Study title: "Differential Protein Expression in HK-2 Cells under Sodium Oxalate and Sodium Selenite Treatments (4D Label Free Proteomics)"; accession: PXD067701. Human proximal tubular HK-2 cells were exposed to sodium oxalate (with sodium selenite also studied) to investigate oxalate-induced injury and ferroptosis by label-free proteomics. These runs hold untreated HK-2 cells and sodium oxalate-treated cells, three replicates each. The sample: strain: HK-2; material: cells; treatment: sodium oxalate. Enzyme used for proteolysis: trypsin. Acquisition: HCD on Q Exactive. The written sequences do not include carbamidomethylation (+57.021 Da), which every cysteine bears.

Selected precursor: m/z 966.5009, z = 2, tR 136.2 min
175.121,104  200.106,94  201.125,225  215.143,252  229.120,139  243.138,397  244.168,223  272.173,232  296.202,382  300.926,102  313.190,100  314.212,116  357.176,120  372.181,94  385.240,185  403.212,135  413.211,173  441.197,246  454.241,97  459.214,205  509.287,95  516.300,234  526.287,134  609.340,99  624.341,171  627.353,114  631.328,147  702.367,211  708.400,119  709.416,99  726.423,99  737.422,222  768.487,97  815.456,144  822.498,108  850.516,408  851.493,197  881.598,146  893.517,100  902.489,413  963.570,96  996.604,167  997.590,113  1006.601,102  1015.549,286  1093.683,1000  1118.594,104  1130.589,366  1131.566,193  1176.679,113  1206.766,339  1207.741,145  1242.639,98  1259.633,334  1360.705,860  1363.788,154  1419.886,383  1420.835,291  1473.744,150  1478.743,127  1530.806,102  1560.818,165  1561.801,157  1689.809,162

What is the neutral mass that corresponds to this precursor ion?
Take the m/z, subtract 1.00728, multiply what remains by 2, and you get 1930.987 Da.

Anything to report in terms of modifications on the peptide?
No modification to report.

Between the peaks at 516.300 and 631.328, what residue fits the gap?
Gap: 115.028 | Match: aspartate (D) | Residue mass: 115.027

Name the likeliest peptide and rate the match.
IEESITEDLSLADLMPR
Est. probability: 99%

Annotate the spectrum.
y1+ +R = 175.121, y2+ +P = 272.173, y3+ +M = 403.212, y4+ +L = 516.300, y5+ +D = 631.328, y6+ +A = 702.367, y7+ +L = 815.456, y8+ +S = 902.489, y9+ +L = 1015.549, y10+ +D = 1130.589, y11+ +E = 1259.633, y12+ +T = 1360.705, y13+ +I = 1473.744, y14+ +S = 1560.818, y15+ +E = 1689.809, b2+ +IE = 243.138, b3+ +E = 372.181, b4+ +S = 459.214, b4-H2O+ = 441.197, a2+ = 215.143, internal-LSL-H2O = 296.202, internal-LSL = 314.212

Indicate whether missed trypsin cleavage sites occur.
None were missed.

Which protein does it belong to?
Exosome RNA helicase MTR4 (MTREX, P42285), residues 82 to 98.

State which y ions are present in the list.
y1, y2, y3, y4, y5, y6, y7, y8, y9, y10, y11, y12, y13, y14 and y15.